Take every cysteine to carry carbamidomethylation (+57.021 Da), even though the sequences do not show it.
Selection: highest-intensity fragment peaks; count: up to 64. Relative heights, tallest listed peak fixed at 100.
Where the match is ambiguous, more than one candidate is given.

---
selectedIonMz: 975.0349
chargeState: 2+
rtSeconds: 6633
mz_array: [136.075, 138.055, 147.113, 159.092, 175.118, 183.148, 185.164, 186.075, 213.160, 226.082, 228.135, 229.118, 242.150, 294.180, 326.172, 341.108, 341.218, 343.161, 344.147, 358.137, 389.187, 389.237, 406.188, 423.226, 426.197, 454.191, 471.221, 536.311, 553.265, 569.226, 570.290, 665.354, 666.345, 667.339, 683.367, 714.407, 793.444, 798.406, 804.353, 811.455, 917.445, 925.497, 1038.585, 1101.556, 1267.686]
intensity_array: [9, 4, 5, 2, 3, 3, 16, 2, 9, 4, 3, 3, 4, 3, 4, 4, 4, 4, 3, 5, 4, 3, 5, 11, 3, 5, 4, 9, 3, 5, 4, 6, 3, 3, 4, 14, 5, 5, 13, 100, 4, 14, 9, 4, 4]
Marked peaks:
* 147.113 = y1+ +K
* 389.237 = y3+ +LE
* 714.407 = y6+ +PVE
* 811.455 = y7+ +P
* 925.497 = y8+ +N
* 1038.585 = y9+ +L
* 213.160 = b2+ +VL
* 341.218 = b3+ +Q
* 570.290 = b5+ +ND
* 683.367 = b6+ +I
* 798.406 = b7+ +D
* 793.444 = y7-H2O+
* 553.265 = b5-NH3+
* 665.354 = b6-H2O+
* 666.345 = b6-NH3+
* 185.164 = a2+
* 228.135 = LN internal
* 229.118 = DI internal
* 242.150 = LQ internal
* 294.180 = PPV internal
* 326.172 = PVE internal
* 343.161 = NDI internal
* 344.147 = DID internal
* 358.137 = QND internal
* 423.226 = PPVE internal
* 471.221 = LQND internal
* 536.311 = PPVEL internal
Candidate: VLQNDIDLLNPPVELEK (0.99)
Error: +1.8 ppm; Matched intensity: 76%; Bonds covered: 11 of 16; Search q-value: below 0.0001; Protein match: 40S ribosomal protein S27 (LOC100306318, C6SYW6)

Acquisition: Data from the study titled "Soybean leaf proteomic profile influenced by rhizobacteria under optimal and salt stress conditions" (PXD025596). The sample analysed here came from Glycine max. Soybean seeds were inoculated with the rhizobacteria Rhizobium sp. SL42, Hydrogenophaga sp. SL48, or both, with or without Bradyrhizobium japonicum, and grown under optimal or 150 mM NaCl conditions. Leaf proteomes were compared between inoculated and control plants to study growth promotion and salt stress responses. Experimental condition: material: leaf; setting: growth chamber, vermiculite; time: 28 days after planting. Protease: trypsin. Instrument used: Q Exactive HF.